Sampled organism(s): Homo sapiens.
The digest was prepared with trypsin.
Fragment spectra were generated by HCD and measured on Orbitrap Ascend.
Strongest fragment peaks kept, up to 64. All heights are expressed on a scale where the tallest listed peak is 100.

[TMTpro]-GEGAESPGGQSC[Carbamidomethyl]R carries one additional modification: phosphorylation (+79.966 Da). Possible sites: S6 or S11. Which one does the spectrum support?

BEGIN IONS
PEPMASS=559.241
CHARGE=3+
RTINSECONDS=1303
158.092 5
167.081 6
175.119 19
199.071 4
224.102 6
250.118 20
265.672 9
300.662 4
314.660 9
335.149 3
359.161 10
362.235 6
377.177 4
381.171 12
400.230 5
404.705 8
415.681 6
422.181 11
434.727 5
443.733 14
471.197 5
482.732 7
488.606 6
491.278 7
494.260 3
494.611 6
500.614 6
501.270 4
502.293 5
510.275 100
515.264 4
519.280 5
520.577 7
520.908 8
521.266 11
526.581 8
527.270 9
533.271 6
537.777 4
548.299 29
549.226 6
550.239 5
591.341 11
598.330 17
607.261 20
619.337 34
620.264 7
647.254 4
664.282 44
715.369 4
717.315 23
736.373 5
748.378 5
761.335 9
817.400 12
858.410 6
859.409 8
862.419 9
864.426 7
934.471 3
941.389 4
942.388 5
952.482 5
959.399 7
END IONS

S6 is the site: [TMTpro]-GEGAES[Phospho]PGGQSC[Carbamidomethyl]R. Putting the modification on S6 matches y7++ at 381.171, y5+ at 607.261 and y6+ at 664.282; putting it on S11 does not.

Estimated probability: 0.99
Assigned peaks: 664.282 y6+; 619.337 b4+; 548.299 b3+; 607.261 y5+; 175.119 y1+; 381.171 y7++; 817.400 b6-H3PO4+; 591.341 a4+; 422.181 y3+; 761.335 y7+; 526.581 prec-H3PO4+++; 959.399 y9-H3PO4+; 491.278 b2+; 362.235 b1+; 415.681 y8-H3PO4++; 158.092 y1-NH3+; 748.378 b5+; 550.239 y4+; 647.254 y6-NH3+; 335.149 y2+